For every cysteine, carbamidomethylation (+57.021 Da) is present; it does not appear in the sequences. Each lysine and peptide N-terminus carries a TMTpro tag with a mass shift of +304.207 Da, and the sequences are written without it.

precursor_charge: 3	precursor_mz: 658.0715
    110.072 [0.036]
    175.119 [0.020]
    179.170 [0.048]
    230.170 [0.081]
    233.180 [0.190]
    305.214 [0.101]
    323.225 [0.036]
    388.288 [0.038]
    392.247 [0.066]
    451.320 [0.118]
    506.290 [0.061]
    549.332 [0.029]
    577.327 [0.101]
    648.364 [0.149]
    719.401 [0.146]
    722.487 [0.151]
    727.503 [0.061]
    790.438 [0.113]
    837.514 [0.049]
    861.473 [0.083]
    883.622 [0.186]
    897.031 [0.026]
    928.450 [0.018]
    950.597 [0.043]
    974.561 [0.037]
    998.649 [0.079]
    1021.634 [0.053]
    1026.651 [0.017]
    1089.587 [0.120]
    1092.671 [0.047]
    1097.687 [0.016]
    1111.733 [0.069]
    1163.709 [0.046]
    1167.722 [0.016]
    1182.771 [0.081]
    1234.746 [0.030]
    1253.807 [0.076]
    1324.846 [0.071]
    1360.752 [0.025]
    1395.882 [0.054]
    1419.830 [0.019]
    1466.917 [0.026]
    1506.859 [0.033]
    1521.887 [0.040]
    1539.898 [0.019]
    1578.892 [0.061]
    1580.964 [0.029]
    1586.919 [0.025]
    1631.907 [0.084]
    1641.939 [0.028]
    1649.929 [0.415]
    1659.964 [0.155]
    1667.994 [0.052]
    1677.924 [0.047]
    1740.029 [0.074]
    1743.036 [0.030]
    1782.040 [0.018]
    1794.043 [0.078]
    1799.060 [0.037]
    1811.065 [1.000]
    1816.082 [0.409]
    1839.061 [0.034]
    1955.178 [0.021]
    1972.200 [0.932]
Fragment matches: cleaved tag at 305.214 | b1 at 392.247 | y1 at 451.320 | b2 at 506.290 | a3 at 549.332 | b3 at 577.327 | b4 at 648.364 | b5 at 719.401 | b6 at 790.438 | b7 at 861.473 | y2 at 883.622 | b8 at 974.561 | y3 at 998.649 | b9 at 1089.587 | y4 at 1111.733 | y5 at 1182.771 | y6 at 1253.807 | y7 at 1324.846 | y8 at 1395.882 | y9 at 1466.917 | b10 at 1521.887 | y10 at 1580.964 | prec at 1972.200
Interpretation: SNAAAAALDKK
Reliability: very strong, 99%
Chemical formula: C68[13C]21H153N17[15N]6O25
Share of listed intensity explained: 43%
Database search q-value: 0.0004
Neutral mass: 1971.193 Da

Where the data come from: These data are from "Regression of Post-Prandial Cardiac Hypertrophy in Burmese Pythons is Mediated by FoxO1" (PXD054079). Material from Python bivittatus was analysed. The sample: material: heart ventricle tissue; mixed: pooled feeding timepoints (TMT multiplex). The digest was prepared with trypsin. Mass spectrometer used: Q Exactive HF-X. The software merged each recognised isotope cluster into one peak at charge 1.